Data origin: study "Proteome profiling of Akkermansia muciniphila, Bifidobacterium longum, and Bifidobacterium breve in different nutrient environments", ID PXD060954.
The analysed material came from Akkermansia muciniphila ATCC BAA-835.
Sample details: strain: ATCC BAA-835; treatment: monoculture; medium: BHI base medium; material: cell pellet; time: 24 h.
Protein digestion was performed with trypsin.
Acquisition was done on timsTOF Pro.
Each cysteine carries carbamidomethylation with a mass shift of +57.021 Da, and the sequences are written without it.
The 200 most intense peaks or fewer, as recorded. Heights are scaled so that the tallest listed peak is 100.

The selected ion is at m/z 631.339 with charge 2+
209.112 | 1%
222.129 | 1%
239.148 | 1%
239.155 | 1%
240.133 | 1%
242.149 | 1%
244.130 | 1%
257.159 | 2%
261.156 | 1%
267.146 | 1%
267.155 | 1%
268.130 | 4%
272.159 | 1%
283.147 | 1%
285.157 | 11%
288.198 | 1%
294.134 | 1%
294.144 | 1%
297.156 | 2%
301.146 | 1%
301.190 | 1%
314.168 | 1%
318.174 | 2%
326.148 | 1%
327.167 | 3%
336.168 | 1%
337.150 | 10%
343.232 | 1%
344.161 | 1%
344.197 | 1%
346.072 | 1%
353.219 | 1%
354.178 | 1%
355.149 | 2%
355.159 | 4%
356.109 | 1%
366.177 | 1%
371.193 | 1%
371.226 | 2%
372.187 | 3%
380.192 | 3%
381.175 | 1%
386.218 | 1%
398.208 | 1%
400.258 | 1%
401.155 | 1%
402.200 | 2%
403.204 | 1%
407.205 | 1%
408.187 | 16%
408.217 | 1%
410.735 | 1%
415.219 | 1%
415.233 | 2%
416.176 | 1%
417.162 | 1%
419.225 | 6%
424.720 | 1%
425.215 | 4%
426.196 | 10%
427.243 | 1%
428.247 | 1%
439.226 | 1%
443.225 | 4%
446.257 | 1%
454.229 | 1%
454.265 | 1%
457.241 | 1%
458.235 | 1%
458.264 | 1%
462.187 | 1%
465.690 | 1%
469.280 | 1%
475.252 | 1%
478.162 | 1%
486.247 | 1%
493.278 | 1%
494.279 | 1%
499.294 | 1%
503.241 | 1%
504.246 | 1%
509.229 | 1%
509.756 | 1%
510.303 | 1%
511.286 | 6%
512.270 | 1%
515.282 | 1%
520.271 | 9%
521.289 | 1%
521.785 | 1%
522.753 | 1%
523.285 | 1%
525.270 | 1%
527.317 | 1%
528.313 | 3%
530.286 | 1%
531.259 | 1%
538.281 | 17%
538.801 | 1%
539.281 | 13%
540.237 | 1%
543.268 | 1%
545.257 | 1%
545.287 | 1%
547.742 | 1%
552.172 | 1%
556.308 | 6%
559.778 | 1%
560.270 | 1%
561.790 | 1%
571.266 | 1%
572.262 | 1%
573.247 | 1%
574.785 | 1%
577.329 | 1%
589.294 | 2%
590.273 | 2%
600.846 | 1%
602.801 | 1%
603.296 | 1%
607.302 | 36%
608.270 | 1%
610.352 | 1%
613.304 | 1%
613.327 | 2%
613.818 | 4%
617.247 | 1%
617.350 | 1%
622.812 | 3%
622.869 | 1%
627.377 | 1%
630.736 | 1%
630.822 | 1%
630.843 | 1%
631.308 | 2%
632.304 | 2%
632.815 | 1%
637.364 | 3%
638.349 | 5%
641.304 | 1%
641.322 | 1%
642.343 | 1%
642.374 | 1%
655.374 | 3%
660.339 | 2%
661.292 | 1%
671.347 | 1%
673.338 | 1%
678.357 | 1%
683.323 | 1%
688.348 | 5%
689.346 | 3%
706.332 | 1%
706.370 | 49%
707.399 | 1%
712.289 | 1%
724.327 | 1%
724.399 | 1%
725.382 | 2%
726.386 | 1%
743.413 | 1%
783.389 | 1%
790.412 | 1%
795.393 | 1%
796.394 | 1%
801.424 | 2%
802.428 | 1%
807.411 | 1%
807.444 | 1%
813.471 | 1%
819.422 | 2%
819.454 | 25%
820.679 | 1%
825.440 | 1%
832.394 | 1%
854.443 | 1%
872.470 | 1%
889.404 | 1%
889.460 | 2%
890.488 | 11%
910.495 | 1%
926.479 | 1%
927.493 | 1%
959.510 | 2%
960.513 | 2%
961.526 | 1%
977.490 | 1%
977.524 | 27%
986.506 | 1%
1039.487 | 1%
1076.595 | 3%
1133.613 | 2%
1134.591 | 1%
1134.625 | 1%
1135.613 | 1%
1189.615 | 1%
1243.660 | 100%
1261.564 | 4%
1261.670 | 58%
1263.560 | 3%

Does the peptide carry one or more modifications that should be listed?
No, none.

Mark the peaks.
precursor+ (1261.67) | y7+ (706.37) | y6+ (607.30) | y10+ (977.52) | y8+ (819.45) | b3+ (285.16) | y9+ (890.49) | b5-NH3+ (426.20) | y5+ (520.27) | b6+ (556.31) | y4+ (419.23) | b7-NH3+ (638.35) | b5-H2O+ (425.22) | b4-NH3+ (355.16) | b5+ (443.23) | b3-NH3+ (268.13) | y11+ (1076.60) | b7-H2O+ (637.36) | a6+ (528.31) | b7+ (655.37) | b4+ (372.19) | y3+ (318.17) | y10-H2O+ (959.51) | y4-NH3+ (402.20) | y6-NH3+ (590.27) | a3+ (257.16) | y10-H2O+ 13C (960.51) | y6-H2O+ (589.29) | int(VSAI) (371.23) | b8-NH3+ (725.38) | y12+ (1133.61) | y2+ (261.16) | b8-NH3+ 13C (726.39) | b8-H2O+ (724.40) | y11++ (538.80) | y4-NH3+ 13C (403.20) | a7+ (627.38) | b4-H2O+ (354.18) | int(SAI) (272.16) | y12+ 13C (1134.63) | y3-NH3+ (301.15) | b9-H2O+ (825.44) | y2-NH3+ (244.13) | y5-NH3+ (503.24) | y11-NH3++ (530.29) | b3-H2O+ (267.15)

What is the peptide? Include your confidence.
QGVSAIVSTTGNK
Posterior probability: 99%